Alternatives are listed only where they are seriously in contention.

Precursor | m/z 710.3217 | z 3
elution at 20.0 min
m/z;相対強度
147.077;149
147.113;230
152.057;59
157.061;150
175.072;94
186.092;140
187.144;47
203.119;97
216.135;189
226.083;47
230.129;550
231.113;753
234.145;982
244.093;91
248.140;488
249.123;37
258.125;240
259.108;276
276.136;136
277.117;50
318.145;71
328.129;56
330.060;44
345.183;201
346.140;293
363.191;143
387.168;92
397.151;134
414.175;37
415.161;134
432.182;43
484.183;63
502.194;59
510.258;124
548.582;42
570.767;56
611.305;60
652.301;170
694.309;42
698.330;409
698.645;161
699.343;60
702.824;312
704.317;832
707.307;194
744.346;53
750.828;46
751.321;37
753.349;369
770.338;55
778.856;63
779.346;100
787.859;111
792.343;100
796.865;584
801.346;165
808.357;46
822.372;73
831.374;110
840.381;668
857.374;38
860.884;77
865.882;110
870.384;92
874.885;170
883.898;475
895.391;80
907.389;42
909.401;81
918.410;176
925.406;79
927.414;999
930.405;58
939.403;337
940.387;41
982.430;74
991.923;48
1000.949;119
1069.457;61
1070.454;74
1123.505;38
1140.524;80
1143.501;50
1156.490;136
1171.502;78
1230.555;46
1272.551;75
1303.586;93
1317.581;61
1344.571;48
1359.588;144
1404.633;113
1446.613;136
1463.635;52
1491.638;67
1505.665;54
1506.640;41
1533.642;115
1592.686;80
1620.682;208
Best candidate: QFSSSSTTYNRGDSTFESK
Confidence in the match: secure, 99%
Modified residues: none; Elemental formula: C89H133N25O36; Calculated monoisotopic mass: 2127.9345 Da; Precursor mass error: +4.1 ppm; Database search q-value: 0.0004; Residues the ladder does not order: N10-R11, G12-D13
Peak assignments: {"147.11": "y1", "234.15": "y2", "363.19": "y3", "510.26": "y4", "611.31": "y5", "698.33": "y6", "870.38": "y8", "1140.52": "y10", "570.77": "y10++", "1303.59": "y11", "652.30": "y11++", "1404.63": "y12", "702.82": "y12++", "753.35": "y13++", "796.87": "y14++", "840.38": "y15++", "927.41": "y17++", "1000.95": "y18++", "276.14": "b2", "991.92": "b18++", "216.14": "y2-H2O", "345.18": "y3-H2O", "1123.51": "y10-NH3", "694.31": "y12-NH3++", "744.35": "y13-H2O++", "787.86": "y14-H2O++", "831.37": "y15-H2O++", "918.41": "y17-H2O++", "258.13": "b2-H2O", "259.11": "b2-NH3", "346.14": "b3-NH3", "707.31": "b7-H2O", "808.36": "b8-H2O", "750.83": "b14-H2O++", "751.32": "b14-NH3++", "801.35": "b15-H2O++", "874.89": "b16-H2O++", "939.40": "b17-H2O++", "248.14": "a2", "704.32": "precursor-H2O+++", "147.08": "internal SS-CO", "157.06": "internal SS-H2O", "175.07": "internal SS", "231.11": "internal TF-H2O", "249.12": "internal TF", "277.12": "internal FE"}

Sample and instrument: The sample derives from Ursus arctos arctos. Peptides were generated by digestion with trypsin. MS/MS on Q Exactive HF, fragmentation by HCD.